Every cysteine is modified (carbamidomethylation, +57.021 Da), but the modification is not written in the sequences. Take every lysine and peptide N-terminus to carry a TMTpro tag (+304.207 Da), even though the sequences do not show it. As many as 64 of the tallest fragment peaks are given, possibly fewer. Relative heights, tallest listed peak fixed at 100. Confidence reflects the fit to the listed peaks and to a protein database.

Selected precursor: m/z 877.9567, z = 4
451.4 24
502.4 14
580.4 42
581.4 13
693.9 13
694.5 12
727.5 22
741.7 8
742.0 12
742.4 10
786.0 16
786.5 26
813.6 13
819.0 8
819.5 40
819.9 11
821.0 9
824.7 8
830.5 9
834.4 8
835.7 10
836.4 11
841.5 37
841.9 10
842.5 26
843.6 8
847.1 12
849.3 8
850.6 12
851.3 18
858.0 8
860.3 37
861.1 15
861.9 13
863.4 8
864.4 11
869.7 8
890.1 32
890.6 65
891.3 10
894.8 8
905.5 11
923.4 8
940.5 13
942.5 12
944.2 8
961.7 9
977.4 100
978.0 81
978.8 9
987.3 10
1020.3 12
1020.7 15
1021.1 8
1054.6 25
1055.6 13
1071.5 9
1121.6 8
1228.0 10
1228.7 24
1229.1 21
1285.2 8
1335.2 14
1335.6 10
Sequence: DYVFIEFCVEDSKDVNVNFEK [almost certain, 99%]
Chemical formula: C141[13C]21H245N29[15N]6O48S | Share of listed intensity explained: 19% | Organism: Homo sapiens
Marked peaks:
451.4,y1
580.4,y2
581.4,y2 13C
727.5,y3
841.5,y4
940.5,y5
942.5,b5
1054.6,y6
1055.6,y6 13C
1071.5,b6
1285.2,b16^2

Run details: Species of origin: Homo sapiens. Sample conditions: material: cultured cells; extract: OOPS interface (RNA-bound proteins); mixed conditions: mesothelioma patient-derived cell lines 7T, 8T, 13T and healthy primary control cells. The digest was prepared with trypsin. Mass spectrometer Orbitrap Fusion Lumos, fragmentation CID. Fragment tolerance: 0.5 m/z.